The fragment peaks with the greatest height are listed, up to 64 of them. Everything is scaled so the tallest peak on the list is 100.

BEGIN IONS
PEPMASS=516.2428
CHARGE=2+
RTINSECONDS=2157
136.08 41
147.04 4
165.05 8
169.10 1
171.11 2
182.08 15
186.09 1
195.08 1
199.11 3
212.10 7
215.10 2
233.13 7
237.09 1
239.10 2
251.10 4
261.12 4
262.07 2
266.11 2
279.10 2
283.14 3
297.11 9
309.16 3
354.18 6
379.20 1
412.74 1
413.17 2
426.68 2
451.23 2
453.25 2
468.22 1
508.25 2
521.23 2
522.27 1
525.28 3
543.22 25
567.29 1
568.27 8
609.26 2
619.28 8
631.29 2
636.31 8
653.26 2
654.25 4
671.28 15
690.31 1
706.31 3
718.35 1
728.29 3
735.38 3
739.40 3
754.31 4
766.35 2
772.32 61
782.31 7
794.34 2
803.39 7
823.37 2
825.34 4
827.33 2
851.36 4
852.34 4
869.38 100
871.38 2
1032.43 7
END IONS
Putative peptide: NPAPAGQVDY
How sure: confident
Mods: none; Elemental formula: C45H66N12O16; Monoisotopic mass: 1030.4720 Da; Precursor mass error: -0.9 ppm; Intensity explained: 27%; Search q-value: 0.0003; Organism: Homo sapiens; Measured neutral mass: 1030.471 Da; Residues the ladder does not order: N1-P2, P4-A5
Explained peaks: Y immonium at 136.08, y1 at 182.08, b2-NH3 at 195.08, b2 at 212.10, b3-NH3 at 266.11, y2-H2O at 279.10, b3 at 283.14, y2 at 297.11, int(PAGQ) at 354.18, b5 at 451.23, int(PAGQV) at 453.25, b6 at 508.25, int(PAPAGQ) at 522.27, int(PAGQVD) at 568.27, b7-NH3 at 619.28, b7 at 636.31, b8-NH3 at 718.35, b8 at 735.38

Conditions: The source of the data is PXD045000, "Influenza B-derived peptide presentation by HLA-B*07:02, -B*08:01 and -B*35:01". Origin (species): Homo sapiens. The sample: strain: C1R.B*35:01; material: B-lymphoblastoid cells; genotype: transfected with HLA-B*35:01; treatment: uninfected; extract: HLA class I peptides immunopurified with W6/32 antibody; fraction: pool 8. Data were acquired on peptides that had not been treated with a protease. These spectra were measured on Q Exactive.